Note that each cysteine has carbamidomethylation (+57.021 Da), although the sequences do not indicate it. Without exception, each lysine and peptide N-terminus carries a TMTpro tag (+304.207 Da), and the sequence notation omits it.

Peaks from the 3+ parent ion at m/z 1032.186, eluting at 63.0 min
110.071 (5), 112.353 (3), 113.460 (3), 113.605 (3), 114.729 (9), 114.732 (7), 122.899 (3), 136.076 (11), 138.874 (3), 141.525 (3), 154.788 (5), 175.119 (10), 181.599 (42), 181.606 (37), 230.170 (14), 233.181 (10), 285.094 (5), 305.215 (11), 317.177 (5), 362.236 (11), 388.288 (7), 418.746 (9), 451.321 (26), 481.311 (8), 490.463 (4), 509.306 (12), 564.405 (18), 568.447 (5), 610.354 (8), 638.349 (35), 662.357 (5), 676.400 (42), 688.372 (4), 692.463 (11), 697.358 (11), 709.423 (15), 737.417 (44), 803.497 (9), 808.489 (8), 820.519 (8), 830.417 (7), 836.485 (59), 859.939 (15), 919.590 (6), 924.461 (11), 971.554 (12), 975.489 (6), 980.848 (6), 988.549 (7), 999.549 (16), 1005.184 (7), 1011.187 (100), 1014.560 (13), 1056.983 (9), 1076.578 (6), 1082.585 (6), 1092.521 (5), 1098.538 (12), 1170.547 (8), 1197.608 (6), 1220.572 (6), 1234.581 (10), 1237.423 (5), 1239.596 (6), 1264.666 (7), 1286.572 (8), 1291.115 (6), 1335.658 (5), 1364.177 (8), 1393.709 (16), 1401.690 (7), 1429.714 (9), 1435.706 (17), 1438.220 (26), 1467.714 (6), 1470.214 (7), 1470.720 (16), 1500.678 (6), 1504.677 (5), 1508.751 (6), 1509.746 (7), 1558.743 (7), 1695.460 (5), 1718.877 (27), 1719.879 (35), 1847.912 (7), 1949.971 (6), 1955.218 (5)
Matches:
#1 GFEVVYM(ox)TEPIDEYCVQQLK plus a sodium ion in place of a proton (+21.982 Da), site not determined: good, 90%
Taxon: Mus musculus
Precursor neutral mass: 3093.536 Da
Ions assigned: 136.076 imm. Y | 305.215 whole tag | 362.236 b1+ | 451.321 y1+ | 481.311 a2+ | 509.306 b2+ | 564.405 y2+ | 610.354 a3+ | 638.349 b3+ | 692.463 y3+ | 697.358 y8++ | 709.423 a4+ | 737.417 b4+ | 803.497 y4-NH3+ | 808.489 a5+ | 820.519 y4+ | 836.485 b5+ | 859.939 y11++ | 919.590 y5+ | 924.461 y12++ | 971.554 a6+ | 999.549 b6+ | 1082.585 b7-CH4SO+ | 1393.709 y8+ | 1508.751 y9+ | 1509.746 y9+ isotope | 1718.877 y11+ | 1719.879 y11+ isotope | 1847.912 y12+

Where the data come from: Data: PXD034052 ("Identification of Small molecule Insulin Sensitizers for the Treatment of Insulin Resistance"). Sample origin: Mus musculus. The proteins had been digested by trypsin. Peptides were fragmented with HCD and the spectra were recorded on Orbitrap Eclipse.